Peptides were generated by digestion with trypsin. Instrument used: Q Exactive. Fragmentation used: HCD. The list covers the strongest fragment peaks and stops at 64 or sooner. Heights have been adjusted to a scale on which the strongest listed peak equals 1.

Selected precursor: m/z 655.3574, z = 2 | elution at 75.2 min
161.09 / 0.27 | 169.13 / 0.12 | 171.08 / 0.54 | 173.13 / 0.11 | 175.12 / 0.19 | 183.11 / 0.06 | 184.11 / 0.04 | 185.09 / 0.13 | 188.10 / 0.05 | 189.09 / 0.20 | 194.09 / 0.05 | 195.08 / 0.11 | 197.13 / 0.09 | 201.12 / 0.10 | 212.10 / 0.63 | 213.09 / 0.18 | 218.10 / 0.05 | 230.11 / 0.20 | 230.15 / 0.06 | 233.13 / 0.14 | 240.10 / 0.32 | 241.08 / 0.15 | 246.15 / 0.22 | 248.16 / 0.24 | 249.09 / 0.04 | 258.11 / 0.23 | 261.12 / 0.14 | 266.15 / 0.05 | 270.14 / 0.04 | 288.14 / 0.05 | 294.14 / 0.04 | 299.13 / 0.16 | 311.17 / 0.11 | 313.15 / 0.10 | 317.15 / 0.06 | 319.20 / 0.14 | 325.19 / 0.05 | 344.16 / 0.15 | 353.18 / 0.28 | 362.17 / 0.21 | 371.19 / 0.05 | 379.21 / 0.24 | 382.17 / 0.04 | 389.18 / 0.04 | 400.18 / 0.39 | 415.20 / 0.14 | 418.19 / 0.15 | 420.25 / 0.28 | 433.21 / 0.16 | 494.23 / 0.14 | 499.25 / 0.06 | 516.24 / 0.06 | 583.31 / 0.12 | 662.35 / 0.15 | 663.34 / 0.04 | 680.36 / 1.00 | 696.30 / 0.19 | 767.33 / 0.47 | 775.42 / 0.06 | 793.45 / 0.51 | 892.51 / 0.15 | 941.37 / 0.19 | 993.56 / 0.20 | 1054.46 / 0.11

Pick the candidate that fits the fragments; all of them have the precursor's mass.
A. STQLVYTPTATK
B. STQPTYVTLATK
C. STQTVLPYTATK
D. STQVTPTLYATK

Result: C, STQTVLPYTATK. Totals of matched b and y ions: 6 for A, 5 for B, 11 for C and 6 for D.

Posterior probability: 99%
Peaks accounted for: 248.16 (y2), 319.20 (y3), 420.25 (y4), 583.31 (y5), 680.36 (y6), 793.45 (y7), 892.51 (y8), 993.56 (y9), 189.09 (b2), 317.15 (b3), 418.19 (b4), 230.15 (y2-H2O), 662.35 (y6-H2O), 171.08 (b2-H2O), 299.13 (b3-H2O), 400.18 (b4-H2O), 499.25 (b5-H2O), 161.09 (a2), 173.13 (TV-CO internal), 183.11 (TV-H2O internal), 201.12 (TV internal), 212.10 (TQ-H2O internal), 230.11 (TQ internal), 233.13 (PY-CO internal), 261.12 (PY internal), 344.16 (PYT-H2O internal), 362.17 (PYT internal), 433.21 (PYTA internal)